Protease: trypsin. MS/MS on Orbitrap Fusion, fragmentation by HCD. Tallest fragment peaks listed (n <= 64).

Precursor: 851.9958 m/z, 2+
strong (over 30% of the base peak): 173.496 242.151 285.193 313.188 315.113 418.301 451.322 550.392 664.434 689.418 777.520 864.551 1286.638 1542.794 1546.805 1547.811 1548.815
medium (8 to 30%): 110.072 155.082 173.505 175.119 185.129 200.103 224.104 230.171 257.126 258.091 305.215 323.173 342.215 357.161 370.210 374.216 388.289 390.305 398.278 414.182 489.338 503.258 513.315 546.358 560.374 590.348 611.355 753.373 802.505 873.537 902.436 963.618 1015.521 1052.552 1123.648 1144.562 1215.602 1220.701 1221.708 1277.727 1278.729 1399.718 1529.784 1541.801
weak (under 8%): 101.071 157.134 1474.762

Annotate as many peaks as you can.
- a2, 157.134
- b2, 185.129
- internal AGA, 200.103
- b3, 242.151
- a4, 285.193
- intact tag, 305.215
- b4, 313.188
- internal GPC[Carbamidomethyl], 315.113
- internal PC[Carbamidomethyl]V, 357.161
- internal GPC[Carbamidomethyl]V, 414.182
- y1, 451.322
- y2, 550.392
- y3, 664.434
- y4, 777.520
- y5, 864.551
- y6, 963.618
- y7, 1123.648
- y8, 1220.701
- y8 13C, 1221.708
- y9, 1277.727
- y9 13C, 1278.729

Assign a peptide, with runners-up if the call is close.
IAGAIGPC[Carbamidomethyl]VSLNVK[TMTpro]
Match probability: 99%

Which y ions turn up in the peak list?
y1, y2, y3, y4, y5, y6, y7, y8 and y9.